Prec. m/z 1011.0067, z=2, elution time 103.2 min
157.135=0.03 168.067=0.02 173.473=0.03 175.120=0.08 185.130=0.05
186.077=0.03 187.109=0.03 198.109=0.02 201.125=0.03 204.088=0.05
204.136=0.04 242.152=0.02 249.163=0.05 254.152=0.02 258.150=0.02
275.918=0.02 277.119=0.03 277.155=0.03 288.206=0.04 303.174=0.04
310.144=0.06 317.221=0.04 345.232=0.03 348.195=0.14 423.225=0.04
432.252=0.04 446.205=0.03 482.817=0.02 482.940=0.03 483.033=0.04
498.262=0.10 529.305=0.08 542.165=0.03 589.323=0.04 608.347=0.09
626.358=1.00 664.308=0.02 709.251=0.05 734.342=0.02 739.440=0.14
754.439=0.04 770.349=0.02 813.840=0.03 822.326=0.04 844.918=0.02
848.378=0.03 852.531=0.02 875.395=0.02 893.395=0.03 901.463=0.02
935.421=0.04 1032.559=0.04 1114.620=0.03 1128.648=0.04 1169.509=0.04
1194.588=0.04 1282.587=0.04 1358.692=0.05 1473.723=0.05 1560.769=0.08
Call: ALYLSDN(+0.98)DFEILPPDIGK
Confidence: strong
PTMs: deamidation on N7
Theoretical neutral mass: 2020.0041 Da
Precursor mass error: -2.6 ppm
Matched intensity: 66%
Neutral mass: 2019.999 Da
Order taken from the database: A1-L2, N7-D8, F9-E10, G17-K18
Fragment assignments:
- a2, 157.135
- b2, 185.130
- y2-17, 187.109
- int LS, 201.125
- y2, 204.136
- int LY-28, 249.163
- int FE, 277.119
- int LY, 277.155
- int PPD, 310.144
- y3, 317.221
- b3, 348.195
- int LPPD, 423.225
- y4, 432.252
- y5, 529.305
- y6-18, 608.347
- y6, 626.358
- y7, 739.440
- y8, 852.531
- b8-18, 875.395
- b8, 893.395
- y10, 1128.648
- b10, 1169.509
- b11, 1282.587
- y12, 1358.692
- y13, 1473.723
- y14, 1560.769

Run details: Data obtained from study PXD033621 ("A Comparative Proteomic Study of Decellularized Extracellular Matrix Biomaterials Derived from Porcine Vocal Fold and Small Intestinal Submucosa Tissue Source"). The sample is from Sus scrofa. Experimental condition: material: small intestinal submucosa; treatment: decellularized (commercial). The peptides come from proteins digested with trypsin. The data come from Orbitrap Fusion.